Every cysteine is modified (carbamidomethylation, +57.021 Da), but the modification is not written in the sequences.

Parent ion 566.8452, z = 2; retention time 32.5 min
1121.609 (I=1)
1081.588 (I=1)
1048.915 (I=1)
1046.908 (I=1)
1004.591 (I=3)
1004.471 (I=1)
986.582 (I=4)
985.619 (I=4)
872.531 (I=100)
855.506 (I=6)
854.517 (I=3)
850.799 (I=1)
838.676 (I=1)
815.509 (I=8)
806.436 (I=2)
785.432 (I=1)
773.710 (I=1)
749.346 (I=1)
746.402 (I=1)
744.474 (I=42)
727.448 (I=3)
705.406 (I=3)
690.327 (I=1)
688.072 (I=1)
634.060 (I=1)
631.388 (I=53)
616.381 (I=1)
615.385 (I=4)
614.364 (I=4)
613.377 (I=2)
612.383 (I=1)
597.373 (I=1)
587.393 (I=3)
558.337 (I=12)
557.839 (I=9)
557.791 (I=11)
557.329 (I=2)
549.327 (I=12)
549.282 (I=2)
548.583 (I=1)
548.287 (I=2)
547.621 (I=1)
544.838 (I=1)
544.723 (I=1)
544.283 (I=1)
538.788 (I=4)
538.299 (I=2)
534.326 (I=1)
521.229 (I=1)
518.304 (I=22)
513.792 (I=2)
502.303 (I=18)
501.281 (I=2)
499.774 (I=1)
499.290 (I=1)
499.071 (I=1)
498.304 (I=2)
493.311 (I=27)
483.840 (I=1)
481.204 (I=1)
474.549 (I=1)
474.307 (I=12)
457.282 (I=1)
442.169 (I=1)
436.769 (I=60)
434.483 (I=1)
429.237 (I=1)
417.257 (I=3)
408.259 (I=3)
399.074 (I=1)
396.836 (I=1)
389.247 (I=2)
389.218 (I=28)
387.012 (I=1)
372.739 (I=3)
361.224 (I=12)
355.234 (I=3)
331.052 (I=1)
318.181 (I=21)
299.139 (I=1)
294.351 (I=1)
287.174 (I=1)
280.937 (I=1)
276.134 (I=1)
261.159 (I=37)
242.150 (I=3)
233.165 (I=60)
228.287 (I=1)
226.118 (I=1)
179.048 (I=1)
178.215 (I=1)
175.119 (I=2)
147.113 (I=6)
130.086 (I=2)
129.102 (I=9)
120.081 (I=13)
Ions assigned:
m/z 120.081: immonium F
m/z 129.102: y(1)-H2O+
m/z 130.086: y(1)-NH3+
m/z 147.113: y(1)+
m/z 233.165: a(2)+
m/z 242.150: internal LGA
m/z 261.159: b(2)+
m/z 318.181: b(3)+
m/z 355.234: internal LGAI
m/z 361.224: a(4)+
m/z 372.739: y(6)++
m/z 389.218: b(4)+
m/z 408.259: y(7)++
m/z 417.257: y(3)+
m/z 436.769: b(8)++
m/z 474.307: a(5)+
m/z 493.311: y(9)++
m/z 501.281: y(4)-NH3+
m/z 502.303: b(5)+
m/z 518.304: y(4)+
m/z 557.839: precursor-H2O++
m/z 558.337: precursor-NH3++
m/z 587.393: a(6)+
m/z 597.373: b(6)-H2O+
m/z 613.377: y(5)-H2O+
m/z 614.364: y(5)-NH3+
m/z 615.385: b(6)+
m/z 631.388: y(5)+
m/z 727.448: y(6)-NH3+
m/z 744.474: y(6)+
m/z 815.509: y(7)+
m/z 854.517: b(8)-H2O+
m/z 855.506: b(8)-NH3+
m/z 872.531: b(8)+
m/z 985.619: y(9)+
m/z 986.582: b(9)+
Leading candidate: FLGAIITRNK
P(correct): 99%
Mods: none; Formula: C52H89N15O13; Calculated monoisotopic mass: 1131.6764 Da; Backbone bonds with an ion: 9 of 9; Order not shown by the fragments: none

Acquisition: Conditions of this sample: run type: standard. Fragmentation used: HCD. No biological sample was used; the peptides were synthesised.